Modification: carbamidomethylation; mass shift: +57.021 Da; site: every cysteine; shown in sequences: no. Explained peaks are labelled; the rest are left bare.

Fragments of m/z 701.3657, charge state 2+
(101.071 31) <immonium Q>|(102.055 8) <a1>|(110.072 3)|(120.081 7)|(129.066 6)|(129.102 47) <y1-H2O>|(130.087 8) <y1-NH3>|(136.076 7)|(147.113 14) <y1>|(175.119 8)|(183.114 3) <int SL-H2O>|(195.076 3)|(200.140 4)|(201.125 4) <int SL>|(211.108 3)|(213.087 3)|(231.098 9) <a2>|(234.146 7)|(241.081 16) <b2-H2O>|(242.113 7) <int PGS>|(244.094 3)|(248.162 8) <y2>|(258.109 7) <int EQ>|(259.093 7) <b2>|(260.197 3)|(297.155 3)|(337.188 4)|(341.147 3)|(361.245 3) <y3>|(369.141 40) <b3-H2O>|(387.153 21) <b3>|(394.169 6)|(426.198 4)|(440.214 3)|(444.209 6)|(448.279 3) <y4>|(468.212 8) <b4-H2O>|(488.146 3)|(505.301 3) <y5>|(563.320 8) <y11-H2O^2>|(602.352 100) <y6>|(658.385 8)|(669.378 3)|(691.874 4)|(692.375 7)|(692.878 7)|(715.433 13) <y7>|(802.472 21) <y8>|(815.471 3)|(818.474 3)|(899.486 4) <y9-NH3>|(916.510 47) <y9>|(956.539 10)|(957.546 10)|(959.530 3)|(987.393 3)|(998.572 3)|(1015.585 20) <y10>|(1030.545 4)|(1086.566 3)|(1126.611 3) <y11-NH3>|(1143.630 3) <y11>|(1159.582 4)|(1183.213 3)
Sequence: EEQVNSLPGSITK
Certainty: almost certain
Modified residues: none
Chemical formula: C59H100N16O23
Share of listed intensity explained: 74%
Backbone bonds with an ion: 11 of 12
Protein: Complement C3 (C3, P01024)
Location: 1159-1171
Species: Homo sapiens
Measured neutral mass: 1400.717 Da
Residues whose order the peaks leave open: none

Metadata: Origin (species): Homo sapiens. Sample details: fraction: 09. Ions fragmented via HCD.